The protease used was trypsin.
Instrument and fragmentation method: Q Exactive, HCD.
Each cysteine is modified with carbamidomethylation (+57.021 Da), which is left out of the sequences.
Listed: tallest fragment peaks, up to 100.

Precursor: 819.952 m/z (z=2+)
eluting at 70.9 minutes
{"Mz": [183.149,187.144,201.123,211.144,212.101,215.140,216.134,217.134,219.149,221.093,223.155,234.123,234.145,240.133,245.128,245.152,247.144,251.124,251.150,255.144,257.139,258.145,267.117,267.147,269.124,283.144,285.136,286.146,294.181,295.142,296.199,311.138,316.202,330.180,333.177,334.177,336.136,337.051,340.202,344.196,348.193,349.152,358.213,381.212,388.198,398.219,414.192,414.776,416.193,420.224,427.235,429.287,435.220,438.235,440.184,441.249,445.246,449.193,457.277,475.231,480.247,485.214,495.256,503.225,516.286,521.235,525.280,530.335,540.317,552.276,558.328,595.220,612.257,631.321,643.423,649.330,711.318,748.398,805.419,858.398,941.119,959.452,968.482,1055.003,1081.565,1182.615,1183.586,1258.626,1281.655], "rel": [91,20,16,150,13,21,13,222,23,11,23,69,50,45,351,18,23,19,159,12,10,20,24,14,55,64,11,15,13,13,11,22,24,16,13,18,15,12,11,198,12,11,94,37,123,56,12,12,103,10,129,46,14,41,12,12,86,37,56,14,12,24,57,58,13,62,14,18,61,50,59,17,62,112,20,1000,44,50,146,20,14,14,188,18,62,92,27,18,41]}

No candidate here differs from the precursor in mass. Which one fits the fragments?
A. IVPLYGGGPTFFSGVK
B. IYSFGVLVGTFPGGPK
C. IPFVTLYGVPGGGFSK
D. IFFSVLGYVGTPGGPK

C fits best. b and y ions that find a matching peak: 0 for A, 1 for B, 15 for C and 3 for D.

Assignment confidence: near certain, 99%
Ions assigned:
mz,ion
234.15,y2
381.21,y3
438.24,y4
495.26,y5
552.28,y6
649.33,y7
748.40,y8
805.42,y9
968.48,y10
1081.57,y11
1182.62,y12
211.14,b2
358.21,b3
457.28,b4
558.33,b5
216.13,y2-18
420.22,y4-18
631.32,y7-18
340.20,b3-18
540.32,b5-18
183.15,a2
429.29,a4
530.34,a5
187.14,int. TL-28
201.12,int. VT
212.10,int. PGG
215.14,int. TL
217.13,int. PF-28
219.15,int. FV-28
221.09,int. YG
245.13,int. PF
247.14,int. FV
269.12,int. PGGG
330.18,int. FVT-18
334.18,int. LYG
344.20,int. PFV
348.19,int. FVT
349.15,int. GGFS
416.19,int. PGGGF
435.22,int. TLYG
445.25,int. PFVT
503.23,int. PGGGFS